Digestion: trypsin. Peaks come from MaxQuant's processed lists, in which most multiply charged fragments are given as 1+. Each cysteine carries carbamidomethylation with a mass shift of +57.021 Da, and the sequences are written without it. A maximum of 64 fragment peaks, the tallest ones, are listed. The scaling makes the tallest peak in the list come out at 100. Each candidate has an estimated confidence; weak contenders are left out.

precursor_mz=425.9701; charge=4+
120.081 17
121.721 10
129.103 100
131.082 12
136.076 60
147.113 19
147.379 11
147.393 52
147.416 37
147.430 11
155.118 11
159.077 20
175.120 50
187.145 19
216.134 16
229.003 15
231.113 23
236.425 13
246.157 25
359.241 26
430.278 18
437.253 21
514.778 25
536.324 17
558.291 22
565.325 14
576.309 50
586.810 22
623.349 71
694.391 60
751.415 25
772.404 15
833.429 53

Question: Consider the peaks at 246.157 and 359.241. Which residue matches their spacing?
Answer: Gap of 113.084 observed, consistent with residue mass 113.084 for leucine or isoleucine (L/I).

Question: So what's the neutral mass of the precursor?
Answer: 1699.851 Da. Working: subtract the proton mass 1.00728 from the m/z, then multiply by 4.

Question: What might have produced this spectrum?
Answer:
  SKPTDGSTRPEDALAR (prob. 0.99)

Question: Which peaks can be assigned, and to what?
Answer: 175.120 y1; 216.134 b2; 246.157 y2; 359.241 y3; 430.278 y4; 514.778 y9^2; 558.291 y10^2; 586.810 y11^2

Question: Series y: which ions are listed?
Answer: y1, y2, y3, y4, y9, y10 and y11.

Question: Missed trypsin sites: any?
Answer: There are none.

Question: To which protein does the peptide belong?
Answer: Dynein heavy chain, cytoplasmic (LOC118274050, A0A9R0EEP0, Spodoptera frugiperda), residues 1257 to 1272 (other genes whose proteins hold it: 2).